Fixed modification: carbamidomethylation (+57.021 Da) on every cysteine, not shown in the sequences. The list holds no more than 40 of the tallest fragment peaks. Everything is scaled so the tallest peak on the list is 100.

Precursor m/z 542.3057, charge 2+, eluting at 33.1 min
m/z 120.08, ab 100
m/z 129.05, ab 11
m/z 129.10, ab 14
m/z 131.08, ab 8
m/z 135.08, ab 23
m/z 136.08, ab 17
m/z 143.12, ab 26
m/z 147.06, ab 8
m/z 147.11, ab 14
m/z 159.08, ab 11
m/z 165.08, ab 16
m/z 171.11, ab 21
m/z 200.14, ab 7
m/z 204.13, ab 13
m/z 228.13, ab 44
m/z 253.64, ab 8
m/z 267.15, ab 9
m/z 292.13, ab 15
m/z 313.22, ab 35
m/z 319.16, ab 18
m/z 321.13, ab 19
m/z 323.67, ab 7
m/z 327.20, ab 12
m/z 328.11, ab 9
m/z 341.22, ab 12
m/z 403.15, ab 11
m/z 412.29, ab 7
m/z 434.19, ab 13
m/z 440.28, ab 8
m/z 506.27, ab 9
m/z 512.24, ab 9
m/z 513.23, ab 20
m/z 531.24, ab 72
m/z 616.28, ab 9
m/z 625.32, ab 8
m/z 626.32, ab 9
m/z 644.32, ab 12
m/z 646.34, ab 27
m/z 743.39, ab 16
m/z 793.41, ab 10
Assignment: LGGIVLPN(+0.98)DGK
Estimated probability: 99%
Monoisotopic mass: 1082.5972 Da; Precursor error: -0.3 ppm; Order taken from the database: L1-G2
Ion assignments:
* 129.10 = y1-H2O
* 143.12 = a2
* 147.11 = y1
* 171.11 = b2
* 200.14 = a3
* 204.13 = y2
* 228.13 = b3
* 313.22 = a4
* 319.16 = y3
* 327.20 = int GGIV
* 328.11 = int PN(+0.98)D
* 341.22 = b4
* 412.29 = a5
* 434.19 = y4
* 440.28 = b5
* 513.23 = y5-H2O
* 531.24 = y5
* 626.32 = y6-H2O
* 644.32 = y6
* 743.39 = y7

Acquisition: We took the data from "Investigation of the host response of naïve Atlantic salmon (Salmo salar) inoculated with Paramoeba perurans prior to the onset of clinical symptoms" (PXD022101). Source organism: Salmo salar. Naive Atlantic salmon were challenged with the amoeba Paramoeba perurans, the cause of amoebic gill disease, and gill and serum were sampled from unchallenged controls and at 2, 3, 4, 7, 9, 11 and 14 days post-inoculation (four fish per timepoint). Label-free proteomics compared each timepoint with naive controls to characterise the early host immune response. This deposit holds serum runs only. Proteolysis was carried out with trypsin. The peptide ions were fragmented by HCD; the mass spectrometer was Q Exactive.